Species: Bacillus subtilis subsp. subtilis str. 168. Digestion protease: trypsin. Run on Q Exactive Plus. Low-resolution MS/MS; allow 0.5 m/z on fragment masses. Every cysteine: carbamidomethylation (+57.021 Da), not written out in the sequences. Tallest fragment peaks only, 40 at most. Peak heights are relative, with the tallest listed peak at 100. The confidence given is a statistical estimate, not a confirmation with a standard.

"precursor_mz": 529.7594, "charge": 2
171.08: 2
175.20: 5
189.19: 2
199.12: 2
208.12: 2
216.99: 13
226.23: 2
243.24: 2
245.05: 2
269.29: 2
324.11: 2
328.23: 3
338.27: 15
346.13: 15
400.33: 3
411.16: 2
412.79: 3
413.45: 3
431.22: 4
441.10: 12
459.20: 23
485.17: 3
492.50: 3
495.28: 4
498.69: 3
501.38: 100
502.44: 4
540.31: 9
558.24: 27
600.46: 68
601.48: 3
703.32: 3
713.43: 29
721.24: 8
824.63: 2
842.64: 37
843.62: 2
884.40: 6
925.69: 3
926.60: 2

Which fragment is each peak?
175.20 = y1; 189.19 = a2; 199.12 = b2-H2O; 216.99 = b2; 328.23 = b3-H2O; 338.27 = y2; 346.13 = b3; 431.22 = a4; 441.10 = b4-H2O; 459.20 = b4; 501.38 = y3; 502.44 = y3+i; 540.31 = b5-H2O; 558.24 = b5; 600.46 = y4; 601.48 = y4+i; 703.32 = b6-H2O; 713.43 = y5; 721.24 = b6; 842.64 = y6; 843.62 = y6+i; 884.40 = b7

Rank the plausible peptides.
TDELVYYR
Probability: 0.99

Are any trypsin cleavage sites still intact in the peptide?
None present.